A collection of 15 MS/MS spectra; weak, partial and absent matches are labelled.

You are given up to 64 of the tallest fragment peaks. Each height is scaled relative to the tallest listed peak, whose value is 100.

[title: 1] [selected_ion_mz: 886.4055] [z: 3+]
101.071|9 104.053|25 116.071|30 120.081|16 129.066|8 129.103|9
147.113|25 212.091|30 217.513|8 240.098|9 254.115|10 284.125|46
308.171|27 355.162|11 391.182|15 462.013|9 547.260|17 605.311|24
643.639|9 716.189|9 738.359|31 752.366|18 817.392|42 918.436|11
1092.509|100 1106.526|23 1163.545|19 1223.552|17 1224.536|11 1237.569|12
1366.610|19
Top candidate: HGLPGE(me)FPADAMEQASSTPDTIDEK (prob. 40%); HGLPGEFPAD(me)AMEQASSTPDTIDEK (prob. 40%); something else (prob. 20%)
Identified fragments (first sequence): 101.071 is imm. Q; 104.053 is imm. M; 120.081 is imm. F; 129.103 is y1-H2O; 147.113 is y1; 284.125 is int PAD; 308.171 is b3; 355.162 is int PADA; 391.182 is y3; 605.311 is b6; 752.366 is b7; 817.392 is y7; 918.436 is y8; 1092.509 is y10; 1106.526 is b11; 1163.545 is y11; 1223.552 is y23-NH3++; 1237.569 is b12; 1366.610 is b13

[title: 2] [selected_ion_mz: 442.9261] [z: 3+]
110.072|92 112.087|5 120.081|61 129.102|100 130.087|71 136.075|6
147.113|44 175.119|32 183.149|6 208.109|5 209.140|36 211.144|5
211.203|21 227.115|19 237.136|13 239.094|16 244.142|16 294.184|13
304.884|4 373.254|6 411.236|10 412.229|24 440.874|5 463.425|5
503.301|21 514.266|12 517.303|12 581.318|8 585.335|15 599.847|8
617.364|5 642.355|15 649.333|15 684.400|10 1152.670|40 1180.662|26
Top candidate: SRPTRPQPLFK (prob. 85%); something else (prob. 15%)
Explained intensity: 55%
Cleavages seen: 4 of 10
Identified fragments: 112.087 is imm. R-NH3; 120.081 is imm. F; 129.102 is y1-H2O; 130.087 is y1-NH3; 147.113 is y1; 227.115 is b2-NH3; 244.142 is b2; 294.184 is y2; 412.229 is b7++; 517.303 is b9++; 581.318 is b5-NH3; 1152.670 is a10; 1180.662 is b10

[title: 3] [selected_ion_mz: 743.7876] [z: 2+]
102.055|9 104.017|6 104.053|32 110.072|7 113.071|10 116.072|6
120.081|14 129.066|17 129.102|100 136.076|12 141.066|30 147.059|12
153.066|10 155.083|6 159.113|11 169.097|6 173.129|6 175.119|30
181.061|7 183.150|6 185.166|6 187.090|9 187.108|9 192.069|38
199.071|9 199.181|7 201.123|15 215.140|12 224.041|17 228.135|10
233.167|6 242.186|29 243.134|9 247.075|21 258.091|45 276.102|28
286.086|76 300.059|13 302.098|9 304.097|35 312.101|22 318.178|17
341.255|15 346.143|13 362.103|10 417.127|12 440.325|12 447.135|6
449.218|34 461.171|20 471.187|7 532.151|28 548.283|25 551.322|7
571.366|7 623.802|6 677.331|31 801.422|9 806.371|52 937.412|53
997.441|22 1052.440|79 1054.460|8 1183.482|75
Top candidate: EC[+71.0371]MDMEEVME[+14.0157]R (prob. 40%); something else (prob. 60%)
Identified fragments: 102.055 is a1; 104.053 is imm. M; 175.119 is y1; 247.075 is int MD; 276.102 is a2; 286.086 is b2-H2O; 304.097 is b2; 318.178 is y2; 417.127 is b3-H2O; 449.218 is y3; 532.151 is b4-H2O; 548.283 is y4; 677.331 is y5; 806.371 is y6; 937.412 is y7; 1052.440 is y8; 1183.482 is y9

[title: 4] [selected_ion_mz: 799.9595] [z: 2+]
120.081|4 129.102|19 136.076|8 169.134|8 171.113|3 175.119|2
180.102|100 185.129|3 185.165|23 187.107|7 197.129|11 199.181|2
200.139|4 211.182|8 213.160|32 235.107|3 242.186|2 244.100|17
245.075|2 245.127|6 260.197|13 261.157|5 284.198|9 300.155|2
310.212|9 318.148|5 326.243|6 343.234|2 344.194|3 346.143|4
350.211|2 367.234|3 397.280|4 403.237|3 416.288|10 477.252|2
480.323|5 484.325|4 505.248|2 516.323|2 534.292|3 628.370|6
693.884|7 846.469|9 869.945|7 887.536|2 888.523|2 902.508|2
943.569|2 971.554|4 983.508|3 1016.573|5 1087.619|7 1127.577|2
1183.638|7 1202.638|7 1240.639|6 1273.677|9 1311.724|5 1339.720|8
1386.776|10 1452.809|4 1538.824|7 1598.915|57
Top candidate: not identified

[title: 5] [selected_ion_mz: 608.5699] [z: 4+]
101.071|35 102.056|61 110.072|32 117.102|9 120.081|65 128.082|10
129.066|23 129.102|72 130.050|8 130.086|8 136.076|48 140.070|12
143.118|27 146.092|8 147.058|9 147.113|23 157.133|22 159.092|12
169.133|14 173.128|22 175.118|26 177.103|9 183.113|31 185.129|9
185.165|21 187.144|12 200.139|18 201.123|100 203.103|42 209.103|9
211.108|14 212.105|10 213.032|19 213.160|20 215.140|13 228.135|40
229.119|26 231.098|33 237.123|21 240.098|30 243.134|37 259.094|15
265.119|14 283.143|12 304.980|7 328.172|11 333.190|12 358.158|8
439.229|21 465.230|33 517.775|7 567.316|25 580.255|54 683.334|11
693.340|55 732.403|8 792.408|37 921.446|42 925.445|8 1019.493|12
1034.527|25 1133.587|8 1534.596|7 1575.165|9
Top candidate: QQSIKDIEEVQVLEVIDHH(ox)R (prob. 35%); something else (prob. 65%)
Identified fragments: 101.071 is a1; 102.056 is imm. E; 110.072 is imm. H; 175.118 is y1; 240.098 is b2-NH3; 328.172 is y2; 358.158 is int DIE; 439.229 is b4-H2O; 465.230 is y3; 517.775 is y8++; 567.316 is y9++; 580.255 is y4; 683.334 is b6-NH3; 693.340 is y5; 792.408 is y6; 921.446 is y7; 925.445 is b8-NH3; 1034.527 is y8; 1133.587 is y9

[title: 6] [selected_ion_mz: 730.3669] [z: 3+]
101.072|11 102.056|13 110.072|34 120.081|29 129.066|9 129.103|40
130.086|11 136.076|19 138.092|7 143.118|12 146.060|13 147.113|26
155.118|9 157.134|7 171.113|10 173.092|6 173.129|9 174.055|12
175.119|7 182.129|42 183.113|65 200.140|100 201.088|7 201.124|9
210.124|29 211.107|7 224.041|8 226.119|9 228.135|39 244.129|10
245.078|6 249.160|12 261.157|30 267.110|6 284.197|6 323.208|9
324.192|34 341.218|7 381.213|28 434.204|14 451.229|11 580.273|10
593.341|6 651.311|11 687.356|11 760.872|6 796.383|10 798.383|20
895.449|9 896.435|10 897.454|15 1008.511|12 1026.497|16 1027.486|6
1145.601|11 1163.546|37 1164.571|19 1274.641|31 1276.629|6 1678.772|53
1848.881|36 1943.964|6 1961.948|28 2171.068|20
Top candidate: QVLGLSADELHEVFAEW(kyn)NK (prob. 90%)
Explained intensity: 82%
Cleavages seen: 15 of 18
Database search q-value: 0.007
From protein: 6-phosphogluconate dehydrogenase, NADP(+)-dependent, decarboxylating (gndA, P80859)
Position in protein: 205-223
Organism: Bacillus subtilis
Identified fragments: 101.072 is a1; 102.056 is imm. E; 110.072 is imm. H; 120.081 is imm. F; 129.103 is y1-H2O; 130.086 is y1-NH3; 143.118 is int LG-CO; 147.113 is y1; 171.113 is int LG; 173.092 is int AE-CO; 173.129 is int LS-CO; 183.113 is int LS-H2O; 200.140 is a2; 201.088 is int AE; 201.124 is int LS; 210.124 is b2-H2O; 211.107 is b2-NH3; 226.119 is y3++; 228.135 is b2; 244.129 is y2-NH3; 245.078 is int DE; 261.157 is y2; 267.110 is int HE; 284.197 is int LGL; 323.208 is b3-H2O; 324.192 is b3-NH3; 341.218 is b3; 381.213 is b4-NH3; 434.204 is y3-NH3; 451.229 is y3; 580.273 is y4; 651.311 is y5; 687.356 is b13-H2O++; 796.383 is y13++; 798.383 is y6; 895.449 is b9-H2O; 896.435 is y15++; 897.454 is y7; 1026.497 is y8; 1145.601 is b11-H2O; 1163.546 is y9; 1274.641 is b12-H2O; 1276.629 is y10; 1678.772 is y14; 1848.881 is y16; 1943.964 is y17-H2O; 1961.948 is y17

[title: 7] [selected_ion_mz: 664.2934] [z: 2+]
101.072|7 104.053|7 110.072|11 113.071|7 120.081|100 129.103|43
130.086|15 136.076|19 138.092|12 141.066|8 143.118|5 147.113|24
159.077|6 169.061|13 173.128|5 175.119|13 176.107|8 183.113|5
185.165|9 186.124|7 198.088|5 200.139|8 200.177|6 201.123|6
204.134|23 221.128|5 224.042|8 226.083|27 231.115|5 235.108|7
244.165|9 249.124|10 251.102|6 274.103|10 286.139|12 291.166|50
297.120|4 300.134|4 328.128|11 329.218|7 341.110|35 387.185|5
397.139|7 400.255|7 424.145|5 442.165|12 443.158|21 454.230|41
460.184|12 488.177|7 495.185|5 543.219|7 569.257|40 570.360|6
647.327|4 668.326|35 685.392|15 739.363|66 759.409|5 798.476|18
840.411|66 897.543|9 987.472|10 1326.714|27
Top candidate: N(-nh3)AGDFTAVDYSGK (prob. 75%); something else (prob. 25%)
Identified fragments: 120.081 is imm. F; 129.103 is y1-H2O; 130.086 is y1-NH3; 136.076 is imm. Y; 141.066 is a2; 147.113 is y1; 169.061 is b2; 186.124 is y2-H2O; 198.088 is a3; 204.134 is y2; 221.128 is int FT-CO; 226.083 is b3; 231.115 is int FT-H2O; 249.124 is int FT; 251.102 is int YS; 286.139 is int AVD; 291.166 is y3; 341.110 is b4; 387.185 is int TAVD; 454.230 is y4; 460.184 is a5; 488.177 is b5; 569.257 is y5; 668.326 is y6; 739.363 is y7; 840.411 is y8; 987.472 is y9

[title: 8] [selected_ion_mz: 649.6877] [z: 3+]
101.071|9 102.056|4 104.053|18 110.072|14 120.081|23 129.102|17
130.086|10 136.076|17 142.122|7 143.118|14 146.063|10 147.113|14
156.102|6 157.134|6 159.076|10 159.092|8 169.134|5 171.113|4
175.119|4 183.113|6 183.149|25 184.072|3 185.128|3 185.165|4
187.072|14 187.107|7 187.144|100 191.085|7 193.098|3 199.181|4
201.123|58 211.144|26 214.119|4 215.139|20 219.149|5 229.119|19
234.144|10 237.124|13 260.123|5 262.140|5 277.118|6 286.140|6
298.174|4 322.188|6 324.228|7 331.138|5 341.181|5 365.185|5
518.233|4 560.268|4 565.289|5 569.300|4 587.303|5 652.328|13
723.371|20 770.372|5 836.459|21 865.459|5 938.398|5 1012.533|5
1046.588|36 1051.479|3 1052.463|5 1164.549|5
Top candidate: unassigned

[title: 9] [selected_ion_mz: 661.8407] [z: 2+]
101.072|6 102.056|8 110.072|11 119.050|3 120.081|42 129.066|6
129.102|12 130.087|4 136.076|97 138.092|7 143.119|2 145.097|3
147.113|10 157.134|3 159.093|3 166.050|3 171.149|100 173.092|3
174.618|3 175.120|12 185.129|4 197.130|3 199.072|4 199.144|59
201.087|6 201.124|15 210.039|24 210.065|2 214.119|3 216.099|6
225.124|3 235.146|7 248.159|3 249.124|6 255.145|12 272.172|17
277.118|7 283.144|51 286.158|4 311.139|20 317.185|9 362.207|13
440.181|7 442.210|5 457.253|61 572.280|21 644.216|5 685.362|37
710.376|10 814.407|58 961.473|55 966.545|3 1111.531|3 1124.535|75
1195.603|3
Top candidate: VVYFELN(deam)GQPR (prob. 99%)
Explained intensity: 80%
Cleavages seen: 8 of 10
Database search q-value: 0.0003
From protein: Pyruvate carboxylase (pyc, Q9KWU4)
Position in protein: 1043-1053
Organism: Bacillus subtilis
Identified fragments: 101.072 is imm. Q; 102.056 is imm. E; 120.081 is imm. F; 136.076 is imm. Y; 171.149 is a2; 175.120 is y1; 199.144 is b2; 249.124 is int FE-CO; 255.145 is y2-NH3; 272.172 is y2; 277.118 is int FE; 283.144 is int YF-CO; 311.139 is int YF; 362.207 is b3; 440.181 is int YFE; 457.253 is y4; 572.280 is y5; 685.362 is y6; 814.407 is y7; 961.473 is y8; 1124.535 is y9

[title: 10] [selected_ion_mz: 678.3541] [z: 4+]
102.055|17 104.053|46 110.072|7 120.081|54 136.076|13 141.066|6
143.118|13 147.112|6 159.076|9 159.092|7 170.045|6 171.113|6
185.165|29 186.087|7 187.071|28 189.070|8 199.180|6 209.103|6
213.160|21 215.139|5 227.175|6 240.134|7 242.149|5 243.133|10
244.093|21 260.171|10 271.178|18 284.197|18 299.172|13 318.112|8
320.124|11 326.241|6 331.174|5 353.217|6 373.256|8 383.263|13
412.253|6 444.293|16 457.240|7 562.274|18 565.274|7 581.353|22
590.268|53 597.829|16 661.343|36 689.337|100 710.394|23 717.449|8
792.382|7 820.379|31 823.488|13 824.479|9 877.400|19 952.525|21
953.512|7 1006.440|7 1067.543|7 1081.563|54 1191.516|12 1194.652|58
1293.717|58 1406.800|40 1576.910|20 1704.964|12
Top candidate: NRDGFVMGEGAGIIVLEELEHALAR(me) (prob. 85%); something else (prob. 15%)
Explained intensity: 88%
Cleavages seen: 18 of 24
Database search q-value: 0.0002
From protein: 3-oxoacyl-[acyl-carrier-protein] synthase 2 (fabF, O34340)
Position in protein: 225-249
Organism: Bacillus subtilis
Identified fragments: 102.055 is imm. E; 104.053 is imm. M; 110.072 is imm. H; 120.081 is imm. F; 143.118 is int GI-CO; 159.076 is int GE-CO; 171.113 is int GI; 185.165 is int IV-CO; 186.087 is int GAG; 187.071 is int GE; 189.070 is int MG; 199.180 is int II-CO; 209.103 is int HA; 213.160 is int IV; 215.139 is int LE-CO; 227.175 is int II; 242.149 is int AGI; 243.133 is int LE; 244.093 is int GEG; 260.171 is y2; 284.197 is int GII; 299.172 is int GAGI; 318.112 is int MGE; 320.124 is int DGF; 373.256 is y3; 383.263 is int GIIV; 444.293 is y4; 562.274 is a5; 581.353 is y5; 590.268 is b5; 597.829 is y10++; 661.343 is a6; 689.337 is b6; 710.394 is y6; 792.382 is a7; 820.379 is b7; 824.479 is y15++; 877.400 is b8; 952.525 is y8; 1006.440 is b9; 1081.563 is y9; 1191.516 is b12; 1194.652 is y10; 1293.717 is y11; 1406.800 is y12; 1576.910 is y14; 1704.964 is y16

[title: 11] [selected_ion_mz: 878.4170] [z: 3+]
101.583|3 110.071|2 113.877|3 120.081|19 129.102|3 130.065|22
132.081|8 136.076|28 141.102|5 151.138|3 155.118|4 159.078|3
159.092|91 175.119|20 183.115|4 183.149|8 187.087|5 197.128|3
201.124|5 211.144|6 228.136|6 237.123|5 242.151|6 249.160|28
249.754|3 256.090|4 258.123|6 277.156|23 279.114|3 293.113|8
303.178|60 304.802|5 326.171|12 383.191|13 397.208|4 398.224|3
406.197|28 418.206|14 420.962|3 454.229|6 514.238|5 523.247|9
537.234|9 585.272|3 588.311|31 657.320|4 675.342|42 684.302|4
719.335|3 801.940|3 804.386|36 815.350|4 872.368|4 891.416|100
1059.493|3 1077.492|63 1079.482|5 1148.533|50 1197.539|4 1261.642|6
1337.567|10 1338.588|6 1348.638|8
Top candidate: LYEMFMGP(ox)LDASIAWSESGLDGAR as its M+1 isotope (prob. 85%); LYEMFM(ox)GPLDASIAWSESGLDGAR as its M+1 isotope (prob. 5%)
Explained intensity: 77%
Cleavages seen: 16 of 23
From protein: Leucine--tRNA ligase (leuS, P36430)
Position in protein: 601-624
Organism: Bacillus subtilis
Identified fragments (first sequence): 120.081 is imm. F; 136.076 is imm. Y; 159.078 is int AS; 159.092 is imm. W; 175.119 is y1; 201.124 is int SI; 249.160 is a2; 258.123 is int AW; 277.156 is b2; 279.114 is int MF; 293.113 is int YE; 303.178 is y3; 406.197 is b3; 418.206 is y4; 537.234 is b4; 588.311 is y6; 675.342 is y7; 684.302 is b5; 804.386 is y8; 815.350 is b6; 872.368 is b7; 891.416 is y9; 1059.493 is y10-H2O; 1077.492 is y10; 1148.533 is y11; 1348.638 is y13

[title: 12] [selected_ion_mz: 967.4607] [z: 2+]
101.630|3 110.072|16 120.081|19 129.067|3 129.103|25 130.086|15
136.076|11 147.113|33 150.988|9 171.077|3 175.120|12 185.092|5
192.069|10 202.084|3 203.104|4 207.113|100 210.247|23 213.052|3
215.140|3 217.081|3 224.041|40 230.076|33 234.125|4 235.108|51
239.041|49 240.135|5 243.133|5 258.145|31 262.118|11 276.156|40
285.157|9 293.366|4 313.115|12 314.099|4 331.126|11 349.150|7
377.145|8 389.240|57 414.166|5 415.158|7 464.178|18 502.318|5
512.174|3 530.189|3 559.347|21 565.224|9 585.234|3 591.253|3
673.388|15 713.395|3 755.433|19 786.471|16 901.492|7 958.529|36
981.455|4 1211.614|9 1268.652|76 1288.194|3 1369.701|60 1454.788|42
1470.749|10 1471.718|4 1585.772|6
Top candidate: SFNDTTGN(-nh3)GVGDLNGIIEK (prob. 70%); something else (prob. 30%)
Identified fragments: 120.081 is imm. F; 129.103 is y1-H2O; 130.086 is y1-NH3; 147.113 is y1; 185.092 is int TT-H2O; 202.084 is int ND-CO; 203.104 is int TT; 207.113 is a2; 215.140 is int IE-CO; 217.081 is int DT; 230.076 is int ND; 234.125 is int FN-CO; 235.108 is b2; 243.133 is int IE; 258.145 is y2-H2O; 262.118 is int FN; 276.156 is y2; 285.157 is int LNG; 313.115 is int TGN(-nh3)G; 331.126 is int NDT; 349.150 is b3; 377.145 is int FND; 389.240 is y3; 464.178 is b4; 502.318 is y4; 559.347 is y5; 565.224 is b5; 673.388 is y6; 786.471 is y7; 901.492 is y8; 958.529 is y9; 1211.614 is y12; 1268.652 is y13; 1369.701 is y14; 1470.749 is y15; 1585.772 is y16

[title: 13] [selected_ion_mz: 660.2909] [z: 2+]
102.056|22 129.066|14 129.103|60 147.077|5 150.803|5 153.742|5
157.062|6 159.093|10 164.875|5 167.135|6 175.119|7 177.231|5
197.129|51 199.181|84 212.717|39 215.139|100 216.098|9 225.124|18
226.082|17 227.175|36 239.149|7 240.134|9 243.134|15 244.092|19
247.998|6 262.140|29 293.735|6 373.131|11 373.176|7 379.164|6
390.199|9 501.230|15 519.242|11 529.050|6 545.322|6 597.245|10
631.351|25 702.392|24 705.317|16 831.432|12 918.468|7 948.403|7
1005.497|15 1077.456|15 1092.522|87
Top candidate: EIENEWEQKD (prob. 99%)
Explained intensity: 32%
Cleavages seen: 6 of 9
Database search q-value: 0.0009
From protein: Pyruvate dehydrogenase E1 component subunit alpha (pdhA, P21881)
Position in protein: 288-297
Organism: Bacillus subtilis
Identified fragments: 102.056 is a1; 159.093 is imm. W; 215.139 is a2; 225.124 is b2-H2O; 243.134 is b2; 262.140 is y2; 373.176 is y3-NH3; 390.199 is y3; 501.230 is y4-H2O; 519.242 is y4; 597.245 is b5-H2O; 705.317 is y5; 948.403 is y7; 1077.456 is y8

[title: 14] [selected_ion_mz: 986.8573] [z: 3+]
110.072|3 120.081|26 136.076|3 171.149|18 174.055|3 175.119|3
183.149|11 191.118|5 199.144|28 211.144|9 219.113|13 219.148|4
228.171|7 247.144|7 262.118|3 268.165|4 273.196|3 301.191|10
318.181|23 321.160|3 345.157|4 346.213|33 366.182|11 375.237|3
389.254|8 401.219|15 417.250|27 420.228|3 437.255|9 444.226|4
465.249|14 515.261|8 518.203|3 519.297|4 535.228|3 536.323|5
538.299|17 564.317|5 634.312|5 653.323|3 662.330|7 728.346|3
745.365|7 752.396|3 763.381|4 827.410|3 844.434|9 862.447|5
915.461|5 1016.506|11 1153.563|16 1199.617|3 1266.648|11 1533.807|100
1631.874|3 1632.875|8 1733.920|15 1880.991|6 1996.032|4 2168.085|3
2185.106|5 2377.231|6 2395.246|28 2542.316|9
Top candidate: VVFAFPLW(kyn)NFTVPAVLHTYVDYLSR (prob. 85%); something else (prob. 15%)
Explained intensity: 85%
Cleavages seen: 18 of 24
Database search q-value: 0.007
From protein: FMN-dependent NADH:quinone oxidoreductase 1 (azoR1, O35022)
Position in protein: 93-117
Organism: Bacillus subtilis
Identified fragments: 110.072 is imm. H; 120.081 is imm. F; 136.076 is imm. Y; 171.149 is a2; 175.119 is y1; 183.149 is int PL-CO; 191.118 is int FA-CO; 199.144 is b2; 211.144 is int PL; 219.113 is int FA; 219.148 is int VF-CO; 247.144 is int VF; 262.118 is int NF; 268.165 is int VPA; 318.181 is int VFA; 346.213 is b3; 366.182 is int FAF; 375.237 is y3; 389.254 is a4; 401.219 is int PLW(kyn); 417.250 is b4; 465.249 is int VFAF; 515.261 is int PLW(kyn)N; 536.323 is a5; 538.299 is y4; 564.317 is b5; 653.323 is y5; 662.330 is int PLW(kyn)NF; 752.396 is y6; 763.381 is int PLW(kyn)NFT; 915.461 is y7; 1016.506 is y8; 1153.563 is y9; 1266.648 is y10; 1533.807 is y13; 1632.875 is y14; 1733.920 is y15; 1880.991 is y16; 2168.085 is y18-NH3; 2185.106 is y18; 2377.231 is y20-H2O; 2395.246 is y20; 2542.316 is y21

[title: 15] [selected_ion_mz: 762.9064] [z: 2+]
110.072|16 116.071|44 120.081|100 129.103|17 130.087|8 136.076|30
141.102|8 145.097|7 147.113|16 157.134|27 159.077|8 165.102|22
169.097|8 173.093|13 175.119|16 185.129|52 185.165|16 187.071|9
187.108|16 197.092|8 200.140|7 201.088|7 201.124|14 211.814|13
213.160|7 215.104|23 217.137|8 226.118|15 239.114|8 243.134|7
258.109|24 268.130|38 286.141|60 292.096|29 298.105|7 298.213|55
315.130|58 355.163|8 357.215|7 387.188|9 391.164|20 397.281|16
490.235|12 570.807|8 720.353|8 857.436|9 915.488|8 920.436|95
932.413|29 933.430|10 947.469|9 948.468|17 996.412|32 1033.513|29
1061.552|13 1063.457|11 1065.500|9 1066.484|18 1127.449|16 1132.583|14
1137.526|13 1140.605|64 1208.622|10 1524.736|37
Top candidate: E(me)AAVPQEIIEHFK (prob. 40%); something else (prob. 60%)
Identified fragments: 110.072 is imm. H; 116.071 is a1; 120.081 is imm. F; 129.103 is y1-H2O; 130.087 is y1-NH3; 147.113 is y1; 187.108 is a2; 197.092 is b2-H2O; 215.104 is b2; 268.130 is b3-H2O; 286.141 is b3; 355.163 is int PQE; 570.807 is y9++; 915.488 is y7; 1140.605 is y9

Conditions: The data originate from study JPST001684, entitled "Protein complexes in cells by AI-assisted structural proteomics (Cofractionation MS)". Biological source: Bacillus subtilis subsp. subtilis str. 168. The study maps protein–protein interactions in Bacillus subtilis by combining in-cell crosslinking MS, co-fractionation MS and AlphaFold-Multimer structure prediction. In this co-fractionation dataset, lysates of cells crosslinked in vivo with DSSO and of untreated cells (three replicates each) were separated by size exclusion chromatography and fractions analysed by label-free LC-MS/MS to compare co-elution profiles. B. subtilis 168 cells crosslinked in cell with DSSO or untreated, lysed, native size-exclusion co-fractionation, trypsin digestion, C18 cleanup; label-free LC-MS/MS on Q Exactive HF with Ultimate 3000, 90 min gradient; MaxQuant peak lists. Digestion of the proteins employed trypsin.